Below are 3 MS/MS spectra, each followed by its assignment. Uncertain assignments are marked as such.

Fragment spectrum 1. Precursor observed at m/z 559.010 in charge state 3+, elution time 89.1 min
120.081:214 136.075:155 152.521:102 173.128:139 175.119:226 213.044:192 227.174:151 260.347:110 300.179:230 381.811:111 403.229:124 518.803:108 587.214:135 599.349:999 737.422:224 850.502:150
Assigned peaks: 175.119 (y(1)) | 403.229 (y(3)) | 599.349 (y(5)) | 300.179 (y(5)++) | 227.174 (b(2)) | 737.422 (b(7)) | 850.502 (b(8))
Candidates, best first:
* ILEPGLNILIPVLDR: 90%
Chemical formula: C78H135N19O21
Calculated monoisotopic mass: 1674.0080 Da
Order not fixed by the main ion series: E3-N7, P11-V12, L13-D14

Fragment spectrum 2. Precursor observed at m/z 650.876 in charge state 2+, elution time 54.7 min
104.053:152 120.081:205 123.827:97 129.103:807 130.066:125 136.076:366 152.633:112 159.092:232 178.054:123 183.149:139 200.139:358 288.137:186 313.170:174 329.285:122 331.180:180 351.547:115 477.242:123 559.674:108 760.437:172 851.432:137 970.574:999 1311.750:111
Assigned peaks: 760.437 (y(7)) | 970.574 (y(9)) | 200.139 (b(2)) | 331.180 (b(3)) | 129.103 (y(1)-H2O) | 313.170 (b(3)-H2O) | 104.053 (M immonium) | 159.092 (W immonium)
Candidates, best first:
* AKMPIVGLGTWK: 75%
* AKMPLVGLGTWK: 10%
Mass alone cannot separate the I and L versions.

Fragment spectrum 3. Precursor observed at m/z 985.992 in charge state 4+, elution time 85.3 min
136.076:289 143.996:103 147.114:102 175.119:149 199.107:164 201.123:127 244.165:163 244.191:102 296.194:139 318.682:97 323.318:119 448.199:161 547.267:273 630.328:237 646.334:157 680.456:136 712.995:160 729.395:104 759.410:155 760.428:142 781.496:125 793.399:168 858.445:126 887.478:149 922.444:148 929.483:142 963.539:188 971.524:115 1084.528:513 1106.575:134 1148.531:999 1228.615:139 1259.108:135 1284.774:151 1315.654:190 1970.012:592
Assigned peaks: 147.114 (y(1)) | 244.165 (y(2)) | 630.328 (y(6)) | 793.399 (y(7)) | 922.444 (y(8)) | 1148.531 (y(10)) | 448.199 (b(3)) | 547.267 (b(4)) | 646.334 (b(5)) | 759.410 (b(6)) | 887.478 (b(8)) | 729.395 (y(7)-CH4SO) | 1084.528 (y(10)-CH4SO) | 136.076 (Y immonium)
Candidates, best first:
* YFHVVIAGPQDSPFEGGTFKLELFLPEEYPM(ox)AAPK: 90%
Chemical formula: C187H270N40O52S
Calculated monoisotopic mass: 3939.9434 Da
Order not fixed by the main ion series: Y1-H3, A7-G8, P9-L25, P26-E27, P30-A33

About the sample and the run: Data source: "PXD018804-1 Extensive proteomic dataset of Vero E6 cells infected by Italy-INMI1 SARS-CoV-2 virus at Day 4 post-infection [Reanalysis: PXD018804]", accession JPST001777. The sample: organism: Chlorocebus sabaeus and SARS-CoV-2; strain: Vero E6 cells; virus isolate Italy-INMI1; material: cells; treatment: SARS-CoV-2 infection; dose: multiplicity of infection 0.01; time: 4 days post-infection. Digest: trypsin. MS/MS acquired on Q Exactive HF.